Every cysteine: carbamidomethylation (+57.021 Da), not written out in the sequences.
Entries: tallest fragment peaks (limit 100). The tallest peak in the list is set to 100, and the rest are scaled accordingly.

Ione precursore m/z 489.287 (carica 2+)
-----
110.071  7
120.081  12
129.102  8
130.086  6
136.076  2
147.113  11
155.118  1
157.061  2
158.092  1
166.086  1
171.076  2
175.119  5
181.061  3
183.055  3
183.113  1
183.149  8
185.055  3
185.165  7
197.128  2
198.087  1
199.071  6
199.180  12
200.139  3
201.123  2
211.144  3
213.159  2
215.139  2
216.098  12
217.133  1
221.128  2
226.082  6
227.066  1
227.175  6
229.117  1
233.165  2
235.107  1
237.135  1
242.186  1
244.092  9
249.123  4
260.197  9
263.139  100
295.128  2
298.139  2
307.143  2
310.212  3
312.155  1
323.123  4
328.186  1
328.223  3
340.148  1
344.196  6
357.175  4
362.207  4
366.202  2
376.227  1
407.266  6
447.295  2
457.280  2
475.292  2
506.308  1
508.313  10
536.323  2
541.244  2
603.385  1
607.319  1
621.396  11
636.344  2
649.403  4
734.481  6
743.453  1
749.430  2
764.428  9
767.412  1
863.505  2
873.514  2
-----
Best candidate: NELLTFLK, 0.99
Mods: none | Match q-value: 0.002 | Precursor neutral mass: 976.559 Da | Order not shown by the fragments: N1-E2
Marked peaks: imm(F) at 120.081, y1-H2O at 129.102, y1-NH3 at 130.086, y1 at 147.113, a2 at 216.098, b2-H2O at 226.082, b2-NH3 at 227.066, y2-H2O at 242.186, b2 at 244.092, y2 at 260.197, int LLT-H2O at 310.212, int LLT at 328.223, b3-NH3 at 340.148, int LTF-H2O at 344.196, b3 at 357.175, int LTF at 362.207, y3 at 407.266, int LLTF at 475.292, y4 at 508.313, y5-H2O at 603.385, y5 at 621.396, y6 at 734.481

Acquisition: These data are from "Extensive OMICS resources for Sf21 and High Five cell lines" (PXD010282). Species in the dataset: Spodoptera frugiperda and Trichoplusia ni. Sample conditions: strain: Sf21; material: cells; extract: tryptic peptides, high pH reversed-phase prefractionated; method: MaxQuant Andromeda peak list, HCD FTMS. enzyme=trypsin. Fragment m/z values are singly charged equivalents where a charge could be assigned, and as recorded otherwise.